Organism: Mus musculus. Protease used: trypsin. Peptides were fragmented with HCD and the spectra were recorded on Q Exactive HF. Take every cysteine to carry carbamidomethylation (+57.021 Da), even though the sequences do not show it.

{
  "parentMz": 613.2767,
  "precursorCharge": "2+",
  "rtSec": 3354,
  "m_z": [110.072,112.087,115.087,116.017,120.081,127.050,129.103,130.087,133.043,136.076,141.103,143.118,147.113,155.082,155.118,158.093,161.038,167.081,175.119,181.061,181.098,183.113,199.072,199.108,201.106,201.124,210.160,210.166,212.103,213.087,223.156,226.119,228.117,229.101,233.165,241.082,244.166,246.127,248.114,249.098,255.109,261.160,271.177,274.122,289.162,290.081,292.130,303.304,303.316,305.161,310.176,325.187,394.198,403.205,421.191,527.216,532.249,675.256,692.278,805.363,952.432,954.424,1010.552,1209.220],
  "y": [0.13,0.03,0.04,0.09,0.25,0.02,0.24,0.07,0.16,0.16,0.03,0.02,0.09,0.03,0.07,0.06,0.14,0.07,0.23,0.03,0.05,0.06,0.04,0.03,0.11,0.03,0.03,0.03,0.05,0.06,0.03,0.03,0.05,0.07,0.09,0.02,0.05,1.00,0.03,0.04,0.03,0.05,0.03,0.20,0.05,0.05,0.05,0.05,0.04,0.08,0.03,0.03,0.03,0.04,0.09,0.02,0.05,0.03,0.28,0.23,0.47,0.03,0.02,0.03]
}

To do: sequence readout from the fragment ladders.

Precursor m/z 613.2767, charge 2+, neutral mass 1224.539 Da.

y series from the C-terminal end, starting value H2O + H+ (19.018):
y1 175.119: +156.101 = R
y2 289.162: +114.043 = N
y3 403.205: +114.043 = N
y4 532.249: +129.044 = E
y5 692.278: +160.029 = C(+57.02)
y6 805.363: +113.085 = L/I
y7 952.432: +147.069 = F
From the last y ion to the whole peptide (MH+): 273.11 = maybe C(+57.02) + L/I, or S + W; order not shown

b ions in order from the N-terminus, measured from a proton (1.007):
b2 274.122: +273.115 = maybe C(+57.02) + L/I, or S + W; order not shown
b3 421.191: +147.069 = F

Putting the steps together: [gap 273.115]FLCENNR. This is not a full sequence. L stands for leucine or isoleucine, which have the same mass.

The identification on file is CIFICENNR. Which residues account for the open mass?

The gap of 273.115 is C[Carbamidomethyl]I, calculated 273.115.
Calculated mass 1224.538 Da; observed 1224.539 Da.

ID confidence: almost certain
Fragment annotation:
  175.119 y1+
  289.162 y2+
  403.205 y3+
  532.249 y4+
  692.278 y5+
  805.363 y6+
  952.432 y7+
  274.122 b2+
  421.191 b3+
  158.093 y1-NH3+
  675.256 y5-NH3+
  133.043 a1+
  246.127 a2+
  233.165 int IF-CO
  261.160 int IF
  290.081 int CE
  112.087 Imm-R-NH3
  120.081 Imm-F